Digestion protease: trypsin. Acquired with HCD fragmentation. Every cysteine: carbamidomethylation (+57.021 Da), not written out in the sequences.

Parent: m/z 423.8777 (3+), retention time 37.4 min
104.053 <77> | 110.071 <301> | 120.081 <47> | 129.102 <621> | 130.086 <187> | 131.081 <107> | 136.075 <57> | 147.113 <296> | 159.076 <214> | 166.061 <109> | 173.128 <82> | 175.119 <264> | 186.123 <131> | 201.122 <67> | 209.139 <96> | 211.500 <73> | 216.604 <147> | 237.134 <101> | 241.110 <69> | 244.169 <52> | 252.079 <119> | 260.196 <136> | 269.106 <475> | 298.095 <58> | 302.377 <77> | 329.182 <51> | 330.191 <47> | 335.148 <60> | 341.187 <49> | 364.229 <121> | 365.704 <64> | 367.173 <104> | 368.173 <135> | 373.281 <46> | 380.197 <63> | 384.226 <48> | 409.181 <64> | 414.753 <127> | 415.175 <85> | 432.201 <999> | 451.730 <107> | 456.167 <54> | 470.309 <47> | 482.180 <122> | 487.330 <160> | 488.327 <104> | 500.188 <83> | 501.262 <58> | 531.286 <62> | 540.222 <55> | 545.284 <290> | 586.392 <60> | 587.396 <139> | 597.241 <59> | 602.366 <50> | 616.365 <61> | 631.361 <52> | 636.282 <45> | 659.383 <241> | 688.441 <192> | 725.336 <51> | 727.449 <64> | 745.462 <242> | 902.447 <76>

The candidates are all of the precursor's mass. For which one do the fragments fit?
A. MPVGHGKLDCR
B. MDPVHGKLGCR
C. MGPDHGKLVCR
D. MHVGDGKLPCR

MHVGDGKLPCR, labeled D.

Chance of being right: 99%
Ions assigned:
  175.12 y1 +R
  335.15 y2 +C
  432.20 y3 +P
  216.60 y3++
  545.28 y4 +L
  365.70 y6++ +GK
  902.45 y8 +GD
  451.73 y8++
  501.26 y9++ +V
  380.20 y10+++ +H
  269.11 b2 +MH
  368.17 b3 +V
  540.22 b5 +GD
  597.24 b6 +G
  725.34 b7 +K
  415.18 y3-NH3
  241.11 a2
  409.18 int. HVGD
  104.05 Imm-M
  110.07 Imm-H